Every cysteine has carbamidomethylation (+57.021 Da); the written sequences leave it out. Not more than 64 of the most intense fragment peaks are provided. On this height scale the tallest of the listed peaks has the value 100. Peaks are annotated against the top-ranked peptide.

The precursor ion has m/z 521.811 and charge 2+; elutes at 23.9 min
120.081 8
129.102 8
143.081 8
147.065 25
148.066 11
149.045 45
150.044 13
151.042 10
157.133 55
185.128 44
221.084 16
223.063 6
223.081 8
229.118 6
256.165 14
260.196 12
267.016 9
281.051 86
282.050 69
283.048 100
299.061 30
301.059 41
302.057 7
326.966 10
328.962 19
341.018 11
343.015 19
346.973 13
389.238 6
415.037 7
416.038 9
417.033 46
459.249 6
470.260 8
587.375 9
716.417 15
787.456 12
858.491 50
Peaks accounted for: {"a2": 157.133, "y8": 858.491, "b2": 185.128, "y6": 716.417, "b3": 256.165, "y7": 787.456, "y2": 260.196, "y5": 587.375, "y1-H2O": 129.102, "y3": 389.238}
Peptide matches:
* ALAAEVVELK (prob. 99%)
Modified residues: none
Theoretical neutral mass: 1041.6070 Da
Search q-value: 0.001
Precursor neutral mass: 1041.607 Da

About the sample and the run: Recorded for this sample: material: biological traces on historical clothing; extract: SDS-PAGE single band, trypsin digest. The peptides come from proteins digested with trypsin. Acquired on Orbitrap Astral.